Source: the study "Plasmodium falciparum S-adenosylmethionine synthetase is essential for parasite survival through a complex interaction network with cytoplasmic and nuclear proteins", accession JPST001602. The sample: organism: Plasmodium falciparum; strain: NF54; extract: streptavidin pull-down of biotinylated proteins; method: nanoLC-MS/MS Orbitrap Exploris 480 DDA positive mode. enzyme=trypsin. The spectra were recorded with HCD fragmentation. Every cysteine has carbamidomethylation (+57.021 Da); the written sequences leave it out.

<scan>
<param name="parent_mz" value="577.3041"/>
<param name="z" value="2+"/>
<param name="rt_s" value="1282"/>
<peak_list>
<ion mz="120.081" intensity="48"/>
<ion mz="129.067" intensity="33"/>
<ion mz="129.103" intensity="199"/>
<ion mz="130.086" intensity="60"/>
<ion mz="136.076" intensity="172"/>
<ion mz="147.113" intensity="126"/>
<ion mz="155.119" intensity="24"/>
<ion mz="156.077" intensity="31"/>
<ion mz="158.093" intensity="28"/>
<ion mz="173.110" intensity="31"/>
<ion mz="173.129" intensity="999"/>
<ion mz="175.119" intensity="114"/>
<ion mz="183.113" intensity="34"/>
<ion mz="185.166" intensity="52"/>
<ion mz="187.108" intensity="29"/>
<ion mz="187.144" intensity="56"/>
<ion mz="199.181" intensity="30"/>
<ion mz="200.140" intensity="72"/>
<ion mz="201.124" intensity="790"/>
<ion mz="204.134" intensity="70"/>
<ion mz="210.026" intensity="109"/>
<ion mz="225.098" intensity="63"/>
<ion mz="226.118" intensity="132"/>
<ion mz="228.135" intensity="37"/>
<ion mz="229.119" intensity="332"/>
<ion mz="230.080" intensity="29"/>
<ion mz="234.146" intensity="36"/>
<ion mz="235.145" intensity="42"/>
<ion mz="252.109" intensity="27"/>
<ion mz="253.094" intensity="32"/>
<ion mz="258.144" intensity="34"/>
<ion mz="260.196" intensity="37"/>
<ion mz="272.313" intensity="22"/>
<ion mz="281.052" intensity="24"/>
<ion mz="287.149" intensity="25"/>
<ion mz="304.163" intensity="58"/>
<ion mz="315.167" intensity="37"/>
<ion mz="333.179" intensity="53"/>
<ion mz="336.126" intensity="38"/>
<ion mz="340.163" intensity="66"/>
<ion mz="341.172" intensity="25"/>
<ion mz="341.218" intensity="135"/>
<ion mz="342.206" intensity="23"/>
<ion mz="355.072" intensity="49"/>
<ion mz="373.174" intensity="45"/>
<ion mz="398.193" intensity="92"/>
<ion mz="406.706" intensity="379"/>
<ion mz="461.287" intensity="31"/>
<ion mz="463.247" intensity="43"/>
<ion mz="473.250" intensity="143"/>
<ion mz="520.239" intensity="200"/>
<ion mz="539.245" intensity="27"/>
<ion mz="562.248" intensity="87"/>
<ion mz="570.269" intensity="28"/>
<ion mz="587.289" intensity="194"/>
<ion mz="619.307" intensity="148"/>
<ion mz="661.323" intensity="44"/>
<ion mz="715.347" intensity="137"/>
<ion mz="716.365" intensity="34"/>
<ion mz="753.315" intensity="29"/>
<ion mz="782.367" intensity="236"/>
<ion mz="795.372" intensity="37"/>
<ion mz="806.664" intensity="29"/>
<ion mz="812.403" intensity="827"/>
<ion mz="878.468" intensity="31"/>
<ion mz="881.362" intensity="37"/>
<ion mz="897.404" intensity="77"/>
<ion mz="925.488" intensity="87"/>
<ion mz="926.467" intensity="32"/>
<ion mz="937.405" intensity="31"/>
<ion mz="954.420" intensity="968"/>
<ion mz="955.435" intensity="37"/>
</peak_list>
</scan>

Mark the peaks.
y1 +R 175.119
y4 +PSN 473.250
y5 +N 587.289
y6 +Q 715.347
y7 +P 812.403
y7++ 406.706
y8 +L 925.488
y8++ 463.247
b2 +DI 229.119
b3 +L 342.206
y1-NH3 158.093
y5-NH3 570.269
y7-NH3 795.372
y7-NH3++ 398.193
a2 201.124
internal-PQN 340.163

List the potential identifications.
DILPQNPSNR [high, 99%]

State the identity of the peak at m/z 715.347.
The signal at m/z 715.347 is annotated y6: the last 6 residues (QNPSNR), charge 1+.

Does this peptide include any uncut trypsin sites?
No, none.

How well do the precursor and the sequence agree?
+4.3 ppm, based on a calculated m/z of 577.3016.

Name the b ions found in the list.
b2 and b3.